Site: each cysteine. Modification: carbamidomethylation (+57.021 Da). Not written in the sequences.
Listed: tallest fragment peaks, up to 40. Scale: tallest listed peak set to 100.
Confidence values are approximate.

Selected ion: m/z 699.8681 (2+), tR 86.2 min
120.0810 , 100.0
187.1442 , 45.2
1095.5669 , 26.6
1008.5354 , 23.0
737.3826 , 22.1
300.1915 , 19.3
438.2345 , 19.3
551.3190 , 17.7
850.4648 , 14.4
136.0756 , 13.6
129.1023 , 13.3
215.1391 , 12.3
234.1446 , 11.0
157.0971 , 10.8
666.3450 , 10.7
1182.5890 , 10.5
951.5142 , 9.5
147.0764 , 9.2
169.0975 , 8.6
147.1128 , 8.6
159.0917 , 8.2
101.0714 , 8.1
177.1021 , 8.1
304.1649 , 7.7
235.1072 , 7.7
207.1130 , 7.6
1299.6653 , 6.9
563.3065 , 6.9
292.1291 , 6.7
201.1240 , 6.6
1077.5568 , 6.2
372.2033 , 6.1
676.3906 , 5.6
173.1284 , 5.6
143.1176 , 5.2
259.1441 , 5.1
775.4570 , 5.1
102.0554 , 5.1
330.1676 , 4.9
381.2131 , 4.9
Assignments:
147.1128 y1 +K
234.1446 y2 +S
381.2131 y3 +F
438.2345 y4 +G
551.3190 y5 +I
666.3450 y6 +D
737.3826 y7 +A
850.4648 y8 +L
951.5142 y9 +T
1008.5354 y10 +G
1095.5669 y11 +S
1299.6653 y13 +GF
157.0971 b2 +VG
304.1649 b3 +F
1077.5568 y11-H2O
129.1023 a2
207.1130 FS-CO internal
235.1072 FS internal
292.1291 GFS internal
120.0810 imm. F
Possible peptides:
#1 VGFSGTLADIGFSK 0.99
PTMs: none
Elemental formula: C64H99N15O20
Precursor error: +1.8 ppm
From protein: Alcohol dehydrogenase 3 (GL50803_003593, E2RTP3)
Residues: 352-365
Measured neutral mass: 1397.722 Da
Order taken from the database: none
Apparently also in the isolation window: TLDEYVLSTLDK/2 at m/z 698.86, with b2 215.1391, b3 330.1676, y5 563.3065, y6 676.3906, y7 775.4570, y10 1182.5890

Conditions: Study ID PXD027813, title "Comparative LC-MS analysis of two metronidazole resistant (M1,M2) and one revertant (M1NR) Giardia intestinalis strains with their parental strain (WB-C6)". The sample under study is from Giardia lamblia ATCC 50803. Proteins were cut into peptides with trypsin. Fragmentation was carried out by HCD, with Q Exactive Plus as the instrument.